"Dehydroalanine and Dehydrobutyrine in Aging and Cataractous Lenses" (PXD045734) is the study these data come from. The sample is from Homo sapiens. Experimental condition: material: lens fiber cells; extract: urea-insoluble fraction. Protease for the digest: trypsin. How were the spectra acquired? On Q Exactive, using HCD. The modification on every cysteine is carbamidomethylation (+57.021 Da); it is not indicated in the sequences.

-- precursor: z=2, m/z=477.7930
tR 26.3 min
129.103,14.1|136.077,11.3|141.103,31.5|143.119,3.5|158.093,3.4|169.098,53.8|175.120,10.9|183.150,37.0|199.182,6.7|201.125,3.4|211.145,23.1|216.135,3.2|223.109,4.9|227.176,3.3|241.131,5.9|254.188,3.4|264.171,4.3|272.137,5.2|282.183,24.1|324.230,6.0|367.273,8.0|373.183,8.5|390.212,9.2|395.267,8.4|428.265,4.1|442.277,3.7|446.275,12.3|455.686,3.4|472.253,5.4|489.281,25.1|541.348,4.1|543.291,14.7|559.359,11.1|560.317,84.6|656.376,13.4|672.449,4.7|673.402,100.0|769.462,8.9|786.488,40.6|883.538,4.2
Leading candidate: APIIAVTRN - 99%
PTMs: none; Chemical formula: C42H75N13O12; Share of listed intensity explained: 85%; Cleavages seen: 6 of 8; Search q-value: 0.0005; Order taken from the database: T7-N9
Annotated peaks: 390.212 (y(3)+); 489.281 (y(4)+); 560.317 (y(5)+); 673.402 (y(6)+); 786.488 (y(7)+); 883.538 (y(8)+); 442.277 (y(8)++); 169.098 (b(2)+); 282.183 (b(3)+); 395.267 (b(4)+); 272.137 (y(2)-NH3+); 373.183 (y(3)-NH3+); 472.253 (y(4)-NH3+); 543.291 (y(5)-NH3+); 656.376 (y(6)-NH3+); 769.462 (y(7)-NH3+); 264.171 (b(3)-H2O+); 141.103 (a(2)+); 254.188 (a(3)+); 367.273 (a(4)+); 183.150 (PI-CO internal); 199.182 (II-CO internal); 201.125 (VT internal); 211.145 (PI internal); 227.176 (II internal); 324.230 (PII internal); 428.265 (AVTR internal)